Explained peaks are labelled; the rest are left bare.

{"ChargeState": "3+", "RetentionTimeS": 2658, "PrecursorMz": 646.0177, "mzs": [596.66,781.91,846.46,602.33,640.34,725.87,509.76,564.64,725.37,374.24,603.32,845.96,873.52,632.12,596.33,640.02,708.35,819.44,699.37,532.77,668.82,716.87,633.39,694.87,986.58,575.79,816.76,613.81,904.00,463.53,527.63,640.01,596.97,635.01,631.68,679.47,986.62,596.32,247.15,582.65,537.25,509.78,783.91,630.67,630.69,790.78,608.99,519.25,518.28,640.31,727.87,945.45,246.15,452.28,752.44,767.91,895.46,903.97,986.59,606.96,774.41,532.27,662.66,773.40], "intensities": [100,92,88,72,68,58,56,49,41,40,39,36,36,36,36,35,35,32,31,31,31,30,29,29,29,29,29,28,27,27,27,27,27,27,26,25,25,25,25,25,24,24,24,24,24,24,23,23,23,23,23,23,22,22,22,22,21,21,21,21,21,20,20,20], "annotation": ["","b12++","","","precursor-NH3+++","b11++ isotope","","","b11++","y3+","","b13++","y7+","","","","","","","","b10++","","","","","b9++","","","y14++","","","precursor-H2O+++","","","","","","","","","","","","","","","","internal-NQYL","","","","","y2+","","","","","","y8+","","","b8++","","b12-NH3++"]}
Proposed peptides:
1. ERMKNQYLSWLIKNL [0.99]
Modifications: none
Formula: C88H142N24O23S
Monoisotopic mass: 1935.0400 Da
Mass error: -4.5 ppm
Protein match: Arylacetamide deacetylase (Aadac, Q99PG0)
Species: Mus musculus
Observed mass: 1935.031 Da
Order not shown by the fragments: R2-Y7, N14-L15

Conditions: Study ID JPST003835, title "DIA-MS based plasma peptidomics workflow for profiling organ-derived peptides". The material is from Mus musculus. Experimental condition: material: liver; extract: endogenous peptide extract. Protease treatment was omitted before the peptides were measured. The experiment used timsTOF HT as its mass spectrometer.